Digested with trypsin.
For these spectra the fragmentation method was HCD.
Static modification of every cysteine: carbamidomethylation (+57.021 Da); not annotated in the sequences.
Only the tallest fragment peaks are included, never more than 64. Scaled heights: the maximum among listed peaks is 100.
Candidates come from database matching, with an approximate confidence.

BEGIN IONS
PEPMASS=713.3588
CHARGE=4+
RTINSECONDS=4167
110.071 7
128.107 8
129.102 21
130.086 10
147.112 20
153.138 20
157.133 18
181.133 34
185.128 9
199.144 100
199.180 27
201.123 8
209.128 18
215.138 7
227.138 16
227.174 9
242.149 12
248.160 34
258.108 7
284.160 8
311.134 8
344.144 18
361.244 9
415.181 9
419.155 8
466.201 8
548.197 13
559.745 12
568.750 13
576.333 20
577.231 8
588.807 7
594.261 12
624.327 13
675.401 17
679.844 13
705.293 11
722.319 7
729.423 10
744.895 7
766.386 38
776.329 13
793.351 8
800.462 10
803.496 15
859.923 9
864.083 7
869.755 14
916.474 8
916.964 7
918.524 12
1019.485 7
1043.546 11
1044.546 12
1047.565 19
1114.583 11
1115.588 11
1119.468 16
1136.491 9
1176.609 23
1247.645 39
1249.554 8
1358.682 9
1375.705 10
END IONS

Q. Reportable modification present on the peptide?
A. Yes, it bears acetylation on the N-terminus.

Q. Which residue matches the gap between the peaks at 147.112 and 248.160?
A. The gap comes to 101.048. The residue that fits is threonine (T), residue mass 101.048.

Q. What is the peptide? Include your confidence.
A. (ac)-ALQEAHQQALDDLQAEEDKVNTLTK 0.99

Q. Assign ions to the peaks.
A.
- y(1), 147.112
- y(2), 248.160
- y(3), 361.244
- y(5), 576.333
- y(6), 675.401
- y(7), 803.496
- y(8), 918.524
- y(9), 1047.565
- y(10), 1176.609
- y(10)(2+), 588.807
- y(11), 1247.645
- y(11)(2+), 624.327
- y(12), 1375.705
- y(13)(2+), 744.895
- y(15)(2+), 859.923
- b(2), 227.138
- b(9), 1019.485
- y(1)-H2O, 129.102
- y(1)-NH3, 130.086
- y(12)-NH3, 1358.682
- y(12)-NH3(2+), 679.844
- b(2)-H2O, 209.128
- a(2), 199.144
- internal-AL-CO, 157.133
- internal-AL, 185.128
- internal-TL, 215.138
- internal-LQ, 242.149
- internal-QE, 258.108
- internal-LDD, 344.144
- internal-ALDD, 415.181
- internal-QEAH, 466.201
- immonium H, 110.071